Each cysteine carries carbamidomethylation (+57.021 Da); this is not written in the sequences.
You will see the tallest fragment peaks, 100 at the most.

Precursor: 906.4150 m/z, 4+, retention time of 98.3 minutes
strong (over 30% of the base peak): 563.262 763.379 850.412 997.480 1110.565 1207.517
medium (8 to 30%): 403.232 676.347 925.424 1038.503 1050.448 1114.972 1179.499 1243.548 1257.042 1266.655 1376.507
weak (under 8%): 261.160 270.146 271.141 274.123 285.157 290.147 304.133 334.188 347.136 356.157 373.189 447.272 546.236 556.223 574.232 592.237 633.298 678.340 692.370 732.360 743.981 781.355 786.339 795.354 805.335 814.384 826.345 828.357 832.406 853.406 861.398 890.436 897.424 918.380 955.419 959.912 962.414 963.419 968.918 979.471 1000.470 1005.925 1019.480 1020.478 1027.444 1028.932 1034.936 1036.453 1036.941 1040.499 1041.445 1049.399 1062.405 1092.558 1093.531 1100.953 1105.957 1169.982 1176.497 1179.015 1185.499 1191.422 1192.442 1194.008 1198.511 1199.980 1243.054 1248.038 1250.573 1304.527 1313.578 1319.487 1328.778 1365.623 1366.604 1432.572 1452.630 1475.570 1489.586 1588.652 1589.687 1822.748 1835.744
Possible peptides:
- TGGMSASPHVLPDDSHMDTYEQGVLFSSLCLDR (99%)
Modified residues: only the fixed ones
Theoretical neutral mass: 3621.6174 Da
Mass error: +3.7 ppm
Matched intensity: 78%
Order not fixed by the main ion series: T1-M4, S5-S7, P8-H9, P12-D13, M17-D18, D32-R33
Peak labels:
| m/z | ion |
|---|---|
| 997.480 | y8 |
| 850.412 | y7 |
| 1110.565 | y9 |
| 763.379 | y6 |
| 1207.517 | b23(2+) |
| 563.262 | y4 |
| 676.347 | y5 |
| 1038.503 | b11 |
| 925.424 | b10 |
| 1114.972 | b21(2+) |
| 1257.042 | b24(2+) |
| 1266.655 | y11 |
| 1050.448 | b20(2+) |
| 403.232 | y3 |
| 1365.623 | b14 |
| 1198.511 | b23-18(2+) |
| 959.912 | b19-18(2+) |
| 1041.445 | b20-18(2+) |
| 290.147 | y2 |
| 826.345 | b9 |
| 968.918 | b19(2+) |
| 979.471 | y8-18 |
| 918.380 | b18(2+) |
| 261.160 | int. LF |
| 1589.687 | b16 |
| 1179.015 | b22(2+) |
| 897.424 | a10 |
| 1092.558 | y9-18 |
| 832.406 | y7-18 |
| 347.136 | b4 |
| 805.335 | b23(3+) |
| 1105.957 | b21-18(2+) |
| 546.236 | y4-17 |
| 274.123 | int. LC |
| 373.189 | y6-18(2+) |
| 1250.573 | b13 |
| 1313.578 | b25(2+) |
| 1020.478 | b11-18 |
| 1835.744 | b18 |
| 1169.982 | b22-18(2+) |
| 285.157 | int. QGV |
| 795.354 | b16(2+) |
| 447.272 | int. PHVL |
| 592.237 | b7 |
| 574.232 | b7-18 |
| 1093.531 | y9-17 |
| 1248.038 | b24-18(2+) |
| 786.339 | b22(3+) |
| 1452.630 | b15 |
| 334.188 | int. PHV |

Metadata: Enzymatic digestion was performed using trypsin. Analysis was carried out on Q Exactive.